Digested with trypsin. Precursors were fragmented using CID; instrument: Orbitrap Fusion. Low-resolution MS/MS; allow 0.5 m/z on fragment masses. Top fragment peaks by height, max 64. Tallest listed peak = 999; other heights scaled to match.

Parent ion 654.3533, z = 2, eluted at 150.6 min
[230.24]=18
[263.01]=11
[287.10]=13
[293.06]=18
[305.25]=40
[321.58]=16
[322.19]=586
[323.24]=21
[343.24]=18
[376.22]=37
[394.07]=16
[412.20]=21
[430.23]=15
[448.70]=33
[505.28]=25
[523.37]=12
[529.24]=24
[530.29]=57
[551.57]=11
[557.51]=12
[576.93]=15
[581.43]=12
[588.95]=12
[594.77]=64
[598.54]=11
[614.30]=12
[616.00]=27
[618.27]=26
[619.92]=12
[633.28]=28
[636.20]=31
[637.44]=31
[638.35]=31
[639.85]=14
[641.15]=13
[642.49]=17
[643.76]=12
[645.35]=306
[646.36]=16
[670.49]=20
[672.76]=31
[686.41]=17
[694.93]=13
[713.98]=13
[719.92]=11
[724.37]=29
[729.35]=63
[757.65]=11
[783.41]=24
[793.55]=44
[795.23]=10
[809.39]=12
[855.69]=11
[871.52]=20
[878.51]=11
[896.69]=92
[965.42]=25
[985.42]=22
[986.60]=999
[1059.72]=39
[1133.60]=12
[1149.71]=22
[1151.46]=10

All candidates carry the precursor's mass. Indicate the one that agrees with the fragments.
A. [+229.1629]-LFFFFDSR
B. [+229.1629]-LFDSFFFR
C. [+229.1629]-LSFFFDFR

[+229.1629]-LSFFFDFR, labeled C.

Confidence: very strong
Fragment assignments: b_6+ (986.60); y_2+ (322.19); parent-H2O++ (645.35); y_2-NH3+ (305.25); b_4+ (724.37); y_7+ (965.42); b_2-H2O+ (412.20)